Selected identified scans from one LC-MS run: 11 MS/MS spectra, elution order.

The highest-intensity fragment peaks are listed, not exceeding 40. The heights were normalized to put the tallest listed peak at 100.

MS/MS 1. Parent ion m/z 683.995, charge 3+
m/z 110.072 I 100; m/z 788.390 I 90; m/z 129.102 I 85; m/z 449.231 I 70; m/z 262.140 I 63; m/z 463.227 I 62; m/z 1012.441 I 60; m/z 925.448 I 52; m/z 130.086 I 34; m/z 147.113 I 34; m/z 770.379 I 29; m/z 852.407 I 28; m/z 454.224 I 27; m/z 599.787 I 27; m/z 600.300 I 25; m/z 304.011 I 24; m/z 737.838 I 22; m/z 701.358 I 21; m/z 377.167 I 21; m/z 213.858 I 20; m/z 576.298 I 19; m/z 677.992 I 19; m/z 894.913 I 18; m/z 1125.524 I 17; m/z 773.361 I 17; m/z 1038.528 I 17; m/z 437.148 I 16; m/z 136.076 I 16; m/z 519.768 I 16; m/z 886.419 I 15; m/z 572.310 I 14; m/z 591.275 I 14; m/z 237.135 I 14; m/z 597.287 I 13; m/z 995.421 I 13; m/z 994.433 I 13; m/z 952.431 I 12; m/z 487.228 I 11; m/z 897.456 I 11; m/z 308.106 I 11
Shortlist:
* DRSQITSHIC(+57.02)FEAKDDK (0.99)
Calculated monoisotopic mass: 2048.9586 Da | Bond coverage: 11 of 16 | Protein: Beta sliding clamp (dnaN, A0AAI8QI88) | Protein positions: 25-41 | Species: Helicobacter cinaedi
What each peak is: 110.072 [immonium H]; 129.102 [y1-H2O]; 130.086 [y1-NH3]; 147.113 [y1]; 262.140 [y2]; 308.106 [int(C(+57.02)F)]; 377.167 [y3]; 437.148 [int(C(+57.02)FE)]; 454.224 [b8-H2O²⁺]; 463.227 [b8²⁺]; 487.228 [b4]; 519.768 [b9²⁺]; 576.298 [y5]; 591.275 [b10-NH3²⁺]; 599.787 [b10²⁺]; 677.992 [parent-H2O³⁺]; 701.358 [b6]; 737.838 [b12²⁺]; 770.379 [b7-H2O]; 773.361 [b13²⁺]; 788.390 [b7]; 852.407 [y7]; 886.419 [b15-NH3²⁺]; 894.913 [b15²⁺]; 897.456 [a8]; 925.448 [b8]; 952.431 [b16²⁺]; 994.433 [y8-H2O]; 995.421 [y8-NH3]; 1012.441 [y8]; 1038.528 [b9]; 1125.524 [y9]

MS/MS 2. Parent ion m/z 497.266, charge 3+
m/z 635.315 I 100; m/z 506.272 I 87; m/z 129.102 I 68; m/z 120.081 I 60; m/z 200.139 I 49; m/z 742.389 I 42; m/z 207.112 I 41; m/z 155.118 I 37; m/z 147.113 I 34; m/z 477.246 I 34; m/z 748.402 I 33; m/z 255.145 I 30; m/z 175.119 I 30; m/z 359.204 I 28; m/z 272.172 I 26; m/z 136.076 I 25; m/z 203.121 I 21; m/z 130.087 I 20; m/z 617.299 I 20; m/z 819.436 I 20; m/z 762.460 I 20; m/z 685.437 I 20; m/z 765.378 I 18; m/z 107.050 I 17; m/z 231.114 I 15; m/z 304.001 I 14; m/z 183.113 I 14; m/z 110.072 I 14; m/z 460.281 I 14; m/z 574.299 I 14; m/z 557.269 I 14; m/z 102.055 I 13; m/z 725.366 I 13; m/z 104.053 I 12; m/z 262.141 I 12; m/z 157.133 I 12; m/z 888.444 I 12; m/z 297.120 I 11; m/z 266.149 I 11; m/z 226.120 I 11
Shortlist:
* SFKNPPAIEFSPR (0.99)
Calculated monoisotopic mass: 1488.7725 Da | Bond coverage: 9 of 12 | Protein: RNA polymerase factor sigma-54 (rpoN, A0AAI8MKL6) | Protein positions: 211-223 | Species: Helicobacter cinaedi
What each peak is: 102.055 [immonium E]; 120.081 [immonium F]; 175.119 [y1]; 207.112 [a2]; 255.145 [y2-NH3]; 266.149 [int(PPA)]; 272.172 [y2]; 359.204 [y3]; 477.246 [b4]; 506.272 [y4]; 557.269 [b5-NH3]; 574.299 [b5]; 617.299 [y5-H2O]; 635.315 [y5]; 725.366 [b7-NH3]; 742.389 [b7]; 748.402 [y6]; 819.436 [y7]

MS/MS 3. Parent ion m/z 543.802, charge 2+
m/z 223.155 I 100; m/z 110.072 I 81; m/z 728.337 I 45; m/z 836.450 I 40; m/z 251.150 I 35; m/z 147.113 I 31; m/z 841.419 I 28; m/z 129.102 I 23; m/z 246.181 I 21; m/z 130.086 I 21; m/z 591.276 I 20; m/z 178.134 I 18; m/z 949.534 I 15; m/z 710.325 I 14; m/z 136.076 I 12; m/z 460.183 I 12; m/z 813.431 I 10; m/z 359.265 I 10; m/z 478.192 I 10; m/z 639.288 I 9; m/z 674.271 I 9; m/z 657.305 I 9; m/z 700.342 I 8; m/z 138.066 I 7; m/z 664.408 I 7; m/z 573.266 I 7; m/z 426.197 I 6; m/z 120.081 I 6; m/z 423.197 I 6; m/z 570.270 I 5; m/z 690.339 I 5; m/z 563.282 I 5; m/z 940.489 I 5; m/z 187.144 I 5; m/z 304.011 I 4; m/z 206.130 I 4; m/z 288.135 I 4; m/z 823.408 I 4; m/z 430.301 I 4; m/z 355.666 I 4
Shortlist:
* HIGDFSALVK (0.99)
Calculated monoisotopic mass: 1085.5869 Da | Bond coverage: 8 of 9 | Protein: Large ribosomal subunit protein bL9 (rplI, A0AAI8MLI0) | Protein positions: 122-131 | Species: Helicobacter cinaedi
What each peak is: 110.072 [immonium H]; 120.081 [immonium F]; 129.102 [y1-H2O]; 130.086 [y1-NH3]; 147.113 [y1]; 223.155 [a2]; 246.181 [y2]; 251.150 [b2]; 355.666 [b7-H2O²⁺]; 359.265 [y3]; 423.197 [b4]; 430.301 [y4]; 570.270 [b5]; 639.288 [b6-H2O]; 657.305 [b6]; 664.408 [y6]; 700.342 [a7]; 710.325 [b7-H2O]; 728.337 [b7]; 813.431 [a8]; 823.408 [b8-H2O]; 836.450 [y8]; 841.419 [b8]; 940.489 [b9]; 949.534 [y9]

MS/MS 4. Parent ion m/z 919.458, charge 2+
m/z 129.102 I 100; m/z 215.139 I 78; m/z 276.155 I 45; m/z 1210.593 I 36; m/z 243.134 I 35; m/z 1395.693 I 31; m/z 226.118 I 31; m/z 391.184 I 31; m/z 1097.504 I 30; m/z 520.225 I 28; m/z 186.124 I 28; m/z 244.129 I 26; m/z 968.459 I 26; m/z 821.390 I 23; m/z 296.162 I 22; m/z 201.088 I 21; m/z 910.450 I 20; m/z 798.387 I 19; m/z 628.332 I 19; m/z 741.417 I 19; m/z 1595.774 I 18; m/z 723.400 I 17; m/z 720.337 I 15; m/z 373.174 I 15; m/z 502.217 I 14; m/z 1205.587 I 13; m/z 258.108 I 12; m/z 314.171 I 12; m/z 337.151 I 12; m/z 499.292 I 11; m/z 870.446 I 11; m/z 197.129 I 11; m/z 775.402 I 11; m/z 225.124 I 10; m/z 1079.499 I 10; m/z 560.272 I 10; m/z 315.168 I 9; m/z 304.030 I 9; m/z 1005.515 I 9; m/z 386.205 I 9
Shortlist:
* EIAEGKIEFTSIEDKE (0.99)
Calculated monoisotopic mass: 1836.8993 Da | Bond coverage: 11 of 15 | Protein: DNA-directed RNA polymerase subunit omega (rpoZ, A0AAI8QG58) | Protein positions: 59-74 | Species: Helicobacter cinaedi
What each peak is: 186.124 [int(GK)]; 201.088 [int(AE)]; 215.139 [a2]; 225.124 [b2-H2O]; 243.134 [b2]; 244.129 [int(DK)]; 258.108 [int(AEG)]; 276.155 [y2]; 296.162 [b3-H2O]; 314.171 [b3]; 315.168 [int(EGK)]; 373.174 [y3-H2O]; 386.205 [int(AEGK)]; 391.184 [y3]; 502.217 [y4-H2O]; 520.225 [y4]; 628.332 [b6]; 720.337 [y6]; 723.400 [b7-H2O]; 741.417 [b7]; 798.387 [y14²⁺]; 821.390 [y7]; 870.446 [b8]; 910.450 [parent-H2O²⁺]; 968.459 [y8]; 1079.499 [y9-H2O]; 1097.504 [y9]; 1210.593 [y10]; 1395.693 [y12]; 1595.774 [y14]

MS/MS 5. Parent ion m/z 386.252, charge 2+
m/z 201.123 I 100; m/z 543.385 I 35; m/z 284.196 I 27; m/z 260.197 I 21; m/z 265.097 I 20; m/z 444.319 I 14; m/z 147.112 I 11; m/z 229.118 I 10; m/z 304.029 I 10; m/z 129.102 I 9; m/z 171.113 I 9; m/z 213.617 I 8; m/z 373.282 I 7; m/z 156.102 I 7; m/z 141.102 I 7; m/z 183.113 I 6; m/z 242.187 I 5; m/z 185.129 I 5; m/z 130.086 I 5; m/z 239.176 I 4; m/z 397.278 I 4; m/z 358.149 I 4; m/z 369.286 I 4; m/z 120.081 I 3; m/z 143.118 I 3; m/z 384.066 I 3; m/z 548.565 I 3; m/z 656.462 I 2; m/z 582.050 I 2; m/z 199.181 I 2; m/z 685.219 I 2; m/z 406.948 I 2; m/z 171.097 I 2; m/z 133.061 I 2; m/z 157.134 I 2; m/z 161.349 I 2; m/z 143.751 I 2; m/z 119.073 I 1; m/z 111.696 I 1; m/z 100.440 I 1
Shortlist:
* DIVALLK (0.99)
Calculated monoisotopic mass: 770.4902 Da | Bond coverage: 6 of 6
What each peak is: 129.102 [y1-H2O]; 130.086 [y1-NH3]; 143.118 [int(VA-CO)]; 147.112 [y1]; 157.134 [int(AL-CO)]; 171.113 [int(VA)]; 185.129 [int(AL)]; 201.123 [a2]; 229.118 [b2]; 242.187 [y2-H2O]; 260.197 [y2]; 284.196 [int(IVA)]; 373.282 [y3]; 397.278 [int(IVAL)]; 444.319 [y4]; 543.385 [y5]; 656.462 [y6]

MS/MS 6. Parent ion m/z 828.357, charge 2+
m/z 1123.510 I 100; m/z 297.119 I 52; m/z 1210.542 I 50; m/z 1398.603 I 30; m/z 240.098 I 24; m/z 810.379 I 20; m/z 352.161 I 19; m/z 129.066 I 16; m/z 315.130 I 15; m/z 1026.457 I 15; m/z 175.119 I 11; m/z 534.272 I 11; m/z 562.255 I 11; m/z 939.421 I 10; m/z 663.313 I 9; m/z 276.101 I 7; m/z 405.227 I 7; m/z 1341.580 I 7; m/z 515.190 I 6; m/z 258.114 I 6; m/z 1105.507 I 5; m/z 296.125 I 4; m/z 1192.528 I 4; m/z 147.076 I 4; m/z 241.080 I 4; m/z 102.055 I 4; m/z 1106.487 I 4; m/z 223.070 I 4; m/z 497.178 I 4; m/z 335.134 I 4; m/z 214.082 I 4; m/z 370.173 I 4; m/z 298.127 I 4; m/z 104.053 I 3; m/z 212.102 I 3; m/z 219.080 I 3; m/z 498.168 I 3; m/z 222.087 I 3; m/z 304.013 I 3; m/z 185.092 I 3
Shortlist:
* EQGMSPSEFEEMVR (0.99)
Calculated monoisotopic mass: 1654.6967 Da | Bond coverage: 11 of 13
What each peak is: 102.055 [a1]; 104.053 [immonium M]; 175.119 [y1]; 185.092 [int(SP)]; 219.080 [int(MS)]; 240.098 [b2-H2O]; 241.080 [b2-NH3]; 276.101 [int(GMS)]; 297.119 [b3-H2O]; 315.130 [b3]; 405.227 [y3]; 515.190 [b5-H2O]; 534.272 [y4]; 562.255 [y9²⁺]; 663.313 [y5]; 810.379 [y6]; 939.421 [y7]; 1026.457 [y8]; 1105.507 [y9-H2O]; 1106.487 [y9-NH3]; 1123.510 [y9]; 1192.528 [y10-H2O]; 1210.542 [y10]; 1341.580 [y11]; 1398.603 [y12]

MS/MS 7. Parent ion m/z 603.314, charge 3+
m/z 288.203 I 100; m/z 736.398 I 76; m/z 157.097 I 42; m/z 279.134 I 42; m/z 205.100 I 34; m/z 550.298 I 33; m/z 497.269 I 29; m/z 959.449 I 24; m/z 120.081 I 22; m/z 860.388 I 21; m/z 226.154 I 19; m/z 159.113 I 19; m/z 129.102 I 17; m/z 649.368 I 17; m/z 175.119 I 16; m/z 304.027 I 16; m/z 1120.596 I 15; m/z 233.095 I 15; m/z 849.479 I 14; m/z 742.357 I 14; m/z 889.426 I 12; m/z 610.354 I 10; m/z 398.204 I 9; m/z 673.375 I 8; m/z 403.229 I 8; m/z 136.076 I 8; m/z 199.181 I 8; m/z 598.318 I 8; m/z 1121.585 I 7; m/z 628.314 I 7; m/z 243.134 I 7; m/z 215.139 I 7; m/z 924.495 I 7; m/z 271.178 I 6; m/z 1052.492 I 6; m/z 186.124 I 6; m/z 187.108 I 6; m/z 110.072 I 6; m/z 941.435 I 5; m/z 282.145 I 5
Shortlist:
* TMETPKGDVISVFDLR (0.99)
Calculated monoisotopic mass: 1806.9186 Da | Bond coverage: 11 of 15 | Protein: S-ribosylhomocysteine lyase (ygaG, A0AAI8QHG8) | Protein positions: 24-39 | Species: Helicobacter cinaedi
What each peak is: 120.081 [immonium F]; 159.113 [int(SV-CO)]; 175.119 [y1]; 186.124 [int(KG)]; 187.108 [int(SV)]; 205.100 [a2]; 226.154 [int(PK)]; 233.095 [b2]; 271.178 [y2-NH3]; 288.203 [y2]; 398.204 [int(PKGD)]; 403.229 [y3]; 497.269 [int(PKGDV)]; 550.298 [y4]; 610.354 [int(PKGDVI)]; 649.368 [y5]; 673.375 [y12²⁺]; 736.398 [y6]; 849.479 [y7]; 860.388 [b8]; 941.435 [b9-H2O]; 959.449 [b9]; 1120.596 [y10]
Further peaks fit a co-eluting peptide: EGLNVLEYFNSTHGAR [z=3] - 628.314 [y6]; 742.357 [y7]; 889.426 [y8]; 1052.492 [y9]

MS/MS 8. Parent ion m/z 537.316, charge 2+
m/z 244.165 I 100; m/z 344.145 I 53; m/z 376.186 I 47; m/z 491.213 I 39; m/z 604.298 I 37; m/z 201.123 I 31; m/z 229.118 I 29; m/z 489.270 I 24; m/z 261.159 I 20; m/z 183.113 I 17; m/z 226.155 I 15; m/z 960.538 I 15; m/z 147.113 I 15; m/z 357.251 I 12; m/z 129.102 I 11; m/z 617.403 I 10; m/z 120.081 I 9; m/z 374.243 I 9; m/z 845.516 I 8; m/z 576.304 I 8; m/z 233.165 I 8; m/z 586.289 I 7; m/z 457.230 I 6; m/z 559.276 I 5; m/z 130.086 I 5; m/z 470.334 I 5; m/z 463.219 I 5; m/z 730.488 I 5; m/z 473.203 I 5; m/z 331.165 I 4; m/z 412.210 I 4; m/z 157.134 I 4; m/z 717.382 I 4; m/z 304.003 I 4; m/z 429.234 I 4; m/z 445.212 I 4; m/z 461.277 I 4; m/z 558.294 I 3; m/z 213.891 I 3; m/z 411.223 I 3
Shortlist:
* IDDLFLIPK (0.99)
Calculated monoisotopic mass: 1072.6168 Da | Bond coverage: 8 of 8 | Protein: Periplasmic protein (HCBAA847_1583, A0AAI8MNE5) | Protein positions: 185-193 | Species: Helicobacter cinaedi
What each peak is: 120.081 [immonium F]; 129.102 [y1-H2O]; 130.086 [y1-NH3]; 147.113 [y1]; 201.123 [a2]; 226.155 [y2-H2O]; 229.118 [b2]; 233.165 [int(LF-CO)]; 244.165 [y2]; 261.159 [int(LF)]; 344.145 [b3]; 357.251 [y3]; 374.243 [int(LFL)]; 376.186 [int(DLF)]; 429.234 [a4]; 457.230 [b4]; 470.334 [y4]; 489.270 [int(DLFL)]; 491.213 [int(DDLF)]; 576.304 [a5]; 586.289 [b5-H2O]; 604.298 [b5]; 617.403 [y5]; 717.382 [b6]; 730.488 [y6]; 845.516 [y7]; 960.538 [y8]

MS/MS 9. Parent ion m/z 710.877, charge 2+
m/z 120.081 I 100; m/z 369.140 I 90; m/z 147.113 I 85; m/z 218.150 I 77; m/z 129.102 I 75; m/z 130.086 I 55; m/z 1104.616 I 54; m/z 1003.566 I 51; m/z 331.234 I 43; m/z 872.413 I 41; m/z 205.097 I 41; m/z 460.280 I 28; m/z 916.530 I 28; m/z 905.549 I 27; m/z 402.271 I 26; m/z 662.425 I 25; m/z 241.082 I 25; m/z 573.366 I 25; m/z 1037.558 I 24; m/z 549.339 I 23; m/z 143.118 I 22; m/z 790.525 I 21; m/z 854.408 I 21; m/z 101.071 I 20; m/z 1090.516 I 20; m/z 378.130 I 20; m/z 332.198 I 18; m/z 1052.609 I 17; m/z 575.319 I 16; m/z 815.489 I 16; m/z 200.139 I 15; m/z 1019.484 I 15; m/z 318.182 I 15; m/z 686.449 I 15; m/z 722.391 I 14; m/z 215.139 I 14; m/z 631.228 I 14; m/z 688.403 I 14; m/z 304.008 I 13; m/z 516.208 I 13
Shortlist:
* (-17.03)-QEQFDKLFALAK (0.99)
Calculated monoisotopic mass: 1419.7398 Da | Bond coverage: 10 of 11 | Protein: Multifunctional fusion protein (rpoB, A0ABN0B7Z4) | Protein positions: 1225-1236 | Species: Helicobacter cinaedi
What each peak is: 101.071 [immonium Q]; 120.081 [immonium F]; 129.102 [y1-H2O]; 130.086 [y1-NH3]; 147.113 [y1]; 200.139 [y2-H2O]; 218.150 [y2]; 241.082 [b2]; 331.234 [y3]; 332.198 [int(LFA)]; 369.140 [b3]; 402.271 [y4]; 516.208 [b4]; 549.339 [y5]; 662.425 [y6]; 790.525 [y7]; 854.408 [b7-H2O]; 872.413 [b7]; 905.549 [y8]; 1019.484 [b8]; 1052.609 [y9]; 1090.516 [b9]

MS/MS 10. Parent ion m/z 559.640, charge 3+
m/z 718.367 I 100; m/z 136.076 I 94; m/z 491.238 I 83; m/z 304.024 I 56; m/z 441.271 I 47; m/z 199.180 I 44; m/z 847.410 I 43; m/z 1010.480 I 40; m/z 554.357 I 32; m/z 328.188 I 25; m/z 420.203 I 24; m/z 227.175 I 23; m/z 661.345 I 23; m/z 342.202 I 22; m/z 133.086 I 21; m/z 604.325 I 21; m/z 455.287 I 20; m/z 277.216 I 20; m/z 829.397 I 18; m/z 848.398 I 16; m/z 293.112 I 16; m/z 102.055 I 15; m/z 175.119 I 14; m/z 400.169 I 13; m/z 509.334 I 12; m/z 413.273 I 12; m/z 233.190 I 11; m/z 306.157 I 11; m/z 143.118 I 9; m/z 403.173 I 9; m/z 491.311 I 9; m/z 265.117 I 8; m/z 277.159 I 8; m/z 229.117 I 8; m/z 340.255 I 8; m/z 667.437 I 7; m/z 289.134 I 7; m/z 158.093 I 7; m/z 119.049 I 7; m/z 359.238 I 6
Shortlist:
* LIVDLIYEGGLANMR (0.98)
Calculated monoisotopic mass: 1675.8967 Da | Bond coverage: 12 of 14 | Protein: Ketol-acid reductoisomerase (NADP(+)) (ilvC, A0AAI8MPY0) | Protein positions: 236-250 | Species: Helicobacter cinaedi
What each peak is: 102.055 [immonium E]; 136.076 [immonium Y]; 158.093 [y1-NH3]; 175.119 [y1]; 199.180 [a2]; 227.175 [b2]; 229.117 [int(DL)]; 265.117 [int(YE-CO)]; 289.134 [y2-NH3]; 293.112 [int(YE)]; 306.157 [y2]; 328.188 [int(IVD)]; 342.202 [int(DLI)]; 403.173 [y3-NH3]; 413.273 [a4]; 420.203 [y3]; 441.271 [b4]; 491.238 [y4]; 554.357 [b5]; 604.325 [y5]; 661.345 [y6]; 667.437 [b6]; 718.367 [y7]; 829.397 [y8-H2O]; 847.410 [y8]; 1010.480 [y9]

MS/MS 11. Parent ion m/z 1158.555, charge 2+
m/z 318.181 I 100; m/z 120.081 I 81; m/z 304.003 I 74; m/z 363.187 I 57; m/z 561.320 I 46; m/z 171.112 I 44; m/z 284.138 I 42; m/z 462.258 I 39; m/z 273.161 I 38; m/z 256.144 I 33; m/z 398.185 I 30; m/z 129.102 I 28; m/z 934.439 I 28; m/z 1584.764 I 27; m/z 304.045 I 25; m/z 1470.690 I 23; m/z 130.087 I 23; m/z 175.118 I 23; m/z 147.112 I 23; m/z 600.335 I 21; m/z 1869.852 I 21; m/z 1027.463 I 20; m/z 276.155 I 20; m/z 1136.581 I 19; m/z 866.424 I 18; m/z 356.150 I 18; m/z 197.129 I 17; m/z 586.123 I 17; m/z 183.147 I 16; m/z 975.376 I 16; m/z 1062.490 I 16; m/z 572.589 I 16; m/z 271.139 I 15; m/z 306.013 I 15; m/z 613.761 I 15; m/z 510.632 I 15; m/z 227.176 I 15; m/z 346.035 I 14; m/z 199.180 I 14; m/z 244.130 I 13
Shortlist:
* VAFMPWNGYNFEDAIVVSEK (0.99)
Calculated monoisotopic mass: 2315.0933 Da | Bond coverage: 11 of 19 | Protein: Multifunctional fusion protein (rpoB, A0ABN0B7Z4) | Protein positions: 813-832 | Species: Helicobacter cinaedi
What each peak is: 120.081 [immonium F]; 129.102 [y1-H2O]; 130.087 [y1-NH3]; 147.112 [y1]; 171.112 [b2]; 256.144 [int(PW-CO)]; 276.155 [y2]; 284.138 [int(PW)]; 318.181 [b3]; 363.187 [y3]; 398.185 [int(PWN)]; 462.258 [y4]; 561.320 [y5]; 934.439 [y16²⁺]; 1136.581 [y10]; 1470.690 [y13]; 1584.764 [y14]

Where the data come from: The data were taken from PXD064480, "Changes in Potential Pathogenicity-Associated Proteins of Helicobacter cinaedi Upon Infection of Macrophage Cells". Taxonomy: Helicobacter cinaedi CCUG 18818 = ATCC BAA-847. Bacterial cells lysed in SDS/urea, reduced with DTT, alkylated with iodoacetamide, trypsin digested, StageTip desalted; nanoLC on 50 cm C18 column, Q Exactive HF-X DDA top-15 HCD; Mascot and X! Tandem search. Experimental condition: strain: ATCC BAA-847. Proteins were digested with trypsin.